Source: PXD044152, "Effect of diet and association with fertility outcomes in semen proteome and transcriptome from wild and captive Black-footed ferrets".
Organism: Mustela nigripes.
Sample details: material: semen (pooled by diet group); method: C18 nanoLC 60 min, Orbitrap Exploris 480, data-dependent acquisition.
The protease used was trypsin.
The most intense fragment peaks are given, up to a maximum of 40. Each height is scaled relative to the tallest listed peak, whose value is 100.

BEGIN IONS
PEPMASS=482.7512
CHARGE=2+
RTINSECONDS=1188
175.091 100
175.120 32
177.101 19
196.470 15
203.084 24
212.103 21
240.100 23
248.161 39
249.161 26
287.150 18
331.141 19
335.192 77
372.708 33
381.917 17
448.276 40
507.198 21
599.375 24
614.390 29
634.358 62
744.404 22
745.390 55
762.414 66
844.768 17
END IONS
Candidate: AMQWISTK
Confidence in the match: secure
Modified residues: none
Chemical formula: C43H69N11O12S
Measured neutral mass: 963.488 Da
Order not shown by the fragments: A1-M2, T7-K8
Matched peaks:
248.161  y2+
335.192  y3+
448.276  y4+
634.358  y5+
762.414  y6+
203.084  b2+
331.141  b3+
744.404  y6-H2O+
745.390  y6-NH3+
372.708  y6-H2O++
175.091  a2+